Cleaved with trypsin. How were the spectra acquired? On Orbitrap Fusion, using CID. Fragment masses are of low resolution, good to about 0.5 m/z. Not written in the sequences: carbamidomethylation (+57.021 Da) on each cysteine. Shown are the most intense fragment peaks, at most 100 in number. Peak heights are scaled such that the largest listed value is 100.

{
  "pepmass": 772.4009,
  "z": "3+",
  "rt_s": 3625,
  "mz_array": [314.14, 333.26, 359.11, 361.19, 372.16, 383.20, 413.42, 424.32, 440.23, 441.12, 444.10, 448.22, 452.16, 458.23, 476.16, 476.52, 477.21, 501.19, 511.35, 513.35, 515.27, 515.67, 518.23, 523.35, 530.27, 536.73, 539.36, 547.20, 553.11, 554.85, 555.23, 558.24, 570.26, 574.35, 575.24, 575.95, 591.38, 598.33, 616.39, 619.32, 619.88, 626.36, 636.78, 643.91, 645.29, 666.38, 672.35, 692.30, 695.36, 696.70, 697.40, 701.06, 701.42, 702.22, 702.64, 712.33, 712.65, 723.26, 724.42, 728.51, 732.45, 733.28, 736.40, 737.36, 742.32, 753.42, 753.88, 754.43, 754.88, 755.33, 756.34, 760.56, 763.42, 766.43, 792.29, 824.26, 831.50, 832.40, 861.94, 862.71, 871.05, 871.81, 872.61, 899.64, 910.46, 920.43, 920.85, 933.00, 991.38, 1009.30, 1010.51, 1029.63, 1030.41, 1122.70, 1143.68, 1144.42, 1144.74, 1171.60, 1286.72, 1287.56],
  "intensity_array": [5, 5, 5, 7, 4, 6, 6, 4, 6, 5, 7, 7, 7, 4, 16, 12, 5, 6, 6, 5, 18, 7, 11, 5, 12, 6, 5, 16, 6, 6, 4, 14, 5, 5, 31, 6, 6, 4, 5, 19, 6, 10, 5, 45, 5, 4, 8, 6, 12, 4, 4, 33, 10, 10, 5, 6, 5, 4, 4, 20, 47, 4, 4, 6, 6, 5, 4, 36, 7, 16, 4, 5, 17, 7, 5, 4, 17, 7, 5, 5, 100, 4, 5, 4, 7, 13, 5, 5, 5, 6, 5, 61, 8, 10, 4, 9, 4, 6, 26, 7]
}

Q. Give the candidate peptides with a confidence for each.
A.
1. VDFNVPQDKKDPTVITNTQR [high]

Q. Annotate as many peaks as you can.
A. y15^2 at 871.05 | y9 at 1029.63 | y6 at 732.45 | b11^2 at 643.91 | y12^2 at 701.06 | b5 at 575.24 | b11 at 1286.72 | y5 at 619.32 | y9^2 at 515.27 | y7 at 831.50 | b4 at 476.16 | b5-NH3 at 558.24 | y16^2 at 920.43 | y4 at 518.23 | y10 at 1144.42 | b6 at 672.35 | b11 M+1 at 1287.56 | y7 M+1 at 832.40 | b10 at 1171.60 | y6 M+1 at 733.28

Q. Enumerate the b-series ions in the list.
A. b4, b5, b6, b10 and b11.